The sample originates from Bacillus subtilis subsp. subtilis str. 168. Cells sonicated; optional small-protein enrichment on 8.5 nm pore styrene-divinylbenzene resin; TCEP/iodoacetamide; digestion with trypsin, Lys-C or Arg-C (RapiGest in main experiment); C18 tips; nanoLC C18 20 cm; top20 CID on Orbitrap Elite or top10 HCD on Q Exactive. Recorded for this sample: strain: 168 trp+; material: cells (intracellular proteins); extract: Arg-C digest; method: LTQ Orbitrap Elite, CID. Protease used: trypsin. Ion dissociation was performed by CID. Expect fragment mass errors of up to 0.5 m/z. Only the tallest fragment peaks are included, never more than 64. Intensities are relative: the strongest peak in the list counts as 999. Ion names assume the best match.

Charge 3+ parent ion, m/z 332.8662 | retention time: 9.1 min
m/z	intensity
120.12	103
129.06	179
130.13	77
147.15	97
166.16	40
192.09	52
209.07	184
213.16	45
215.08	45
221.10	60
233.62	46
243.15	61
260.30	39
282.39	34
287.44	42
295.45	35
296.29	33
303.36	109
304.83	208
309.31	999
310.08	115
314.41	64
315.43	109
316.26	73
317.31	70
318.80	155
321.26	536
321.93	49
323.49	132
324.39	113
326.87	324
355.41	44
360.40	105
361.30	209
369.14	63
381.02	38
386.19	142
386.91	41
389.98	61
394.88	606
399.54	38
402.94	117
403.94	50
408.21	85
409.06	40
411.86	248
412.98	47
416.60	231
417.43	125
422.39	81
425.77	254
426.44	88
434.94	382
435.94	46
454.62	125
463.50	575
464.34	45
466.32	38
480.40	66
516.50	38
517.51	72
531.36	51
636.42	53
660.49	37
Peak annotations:
147.15: y1 +K
260.30: y2 +L
361.30: y3 +T
531.36: y5 +GL
660.49: y6 +E
394.88: y7(2+) +K
463.50: y8(2+) +H
209.07: b2 +AH
466.32: b4 +KE
636.42: b6 +GL
318.80: b6(2+)
425.77: b8(2+) +TL
129.06: y1-H2O
360.40: b7-H2O(2+)
309.31: a3 or y8(3+)
326.87: precursor-H2O(3+)
Call: AHKEGLTLK (almost certain, 99%)
Mods: none
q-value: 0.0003
Species: Bacillus subtilis
Peptide ends: one end was not made by the enzyme
Order not shown by the fragments: G5-L6